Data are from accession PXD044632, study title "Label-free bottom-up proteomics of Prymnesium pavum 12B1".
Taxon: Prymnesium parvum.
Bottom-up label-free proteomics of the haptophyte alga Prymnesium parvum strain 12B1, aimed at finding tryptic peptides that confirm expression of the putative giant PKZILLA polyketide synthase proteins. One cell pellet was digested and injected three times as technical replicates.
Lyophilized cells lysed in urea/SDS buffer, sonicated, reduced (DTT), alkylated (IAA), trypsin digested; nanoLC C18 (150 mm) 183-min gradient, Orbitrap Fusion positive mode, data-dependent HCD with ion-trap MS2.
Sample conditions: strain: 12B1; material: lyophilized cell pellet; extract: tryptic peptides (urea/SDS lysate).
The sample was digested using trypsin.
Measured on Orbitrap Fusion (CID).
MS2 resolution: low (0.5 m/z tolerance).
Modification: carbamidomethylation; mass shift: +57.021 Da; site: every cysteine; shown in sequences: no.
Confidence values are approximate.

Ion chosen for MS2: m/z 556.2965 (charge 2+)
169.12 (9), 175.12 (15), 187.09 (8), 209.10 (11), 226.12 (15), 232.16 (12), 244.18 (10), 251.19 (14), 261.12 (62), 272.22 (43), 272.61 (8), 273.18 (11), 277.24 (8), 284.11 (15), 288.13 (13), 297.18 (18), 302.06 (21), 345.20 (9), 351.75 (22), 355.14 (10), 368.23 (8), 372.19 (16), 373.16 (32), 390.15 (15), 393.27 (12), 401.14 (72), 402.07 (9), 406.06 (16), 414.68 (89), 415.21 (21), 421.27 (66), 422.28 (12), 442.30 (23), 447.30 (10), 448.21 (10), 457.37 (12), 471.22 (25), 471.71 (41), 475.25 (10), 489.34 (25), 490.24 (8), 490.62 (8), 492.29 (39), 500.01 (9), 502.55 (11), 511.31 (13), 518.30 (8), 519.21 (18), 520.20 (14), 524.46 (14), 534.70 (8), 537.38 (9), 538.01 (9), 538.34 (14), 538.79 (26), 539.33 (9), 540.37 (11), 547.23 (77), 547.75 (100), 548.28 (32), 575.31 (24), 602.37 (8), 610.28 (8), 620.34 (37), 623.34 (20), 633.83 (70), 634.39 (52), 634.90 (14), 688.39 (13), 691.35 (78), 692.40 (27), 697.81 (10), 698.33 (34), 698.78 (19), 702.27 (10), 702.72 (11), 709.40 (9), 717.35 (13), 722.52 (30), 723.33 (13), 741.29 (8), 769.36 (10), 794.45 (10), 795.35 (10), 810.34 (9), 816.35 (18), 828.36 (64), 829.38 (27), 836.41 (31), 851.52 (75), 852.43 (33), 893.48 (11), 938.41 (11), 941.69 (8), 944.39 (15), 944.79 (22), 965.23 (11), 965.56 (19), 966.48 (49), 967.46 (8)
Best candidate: GLIHAMVENK (confident)
Bond coverage: 8 of 9; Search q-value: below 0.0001; Protein: argininosuccinate synthase (AB1Y20_014531, A0AB34IC99); Location: 106-115; Species: Prymnesium parvum; Residues the ladder does not order: G1-L2
Explained peaks:
mz,ion
244.18,y2-NH3
261.12,y2
372.19,y3-H2O
390.15,y3
393.27,a4
414.68,y7²⁺
421.27,b4
422.28,b4 M+1
471.71,y8²⁺
489.34,y4
490.24,y4 M+1
492.29,b5
547.23,precursor-H2O²⁺
602.37,y5-H2O
620.34,y5
623.34,b6
691.35,y6
692.40,y6 M+1
828.36,y7
829.38,y7 M+1
851.52,b8
852.43,b8 M+1
941.69,y8
965.56,b9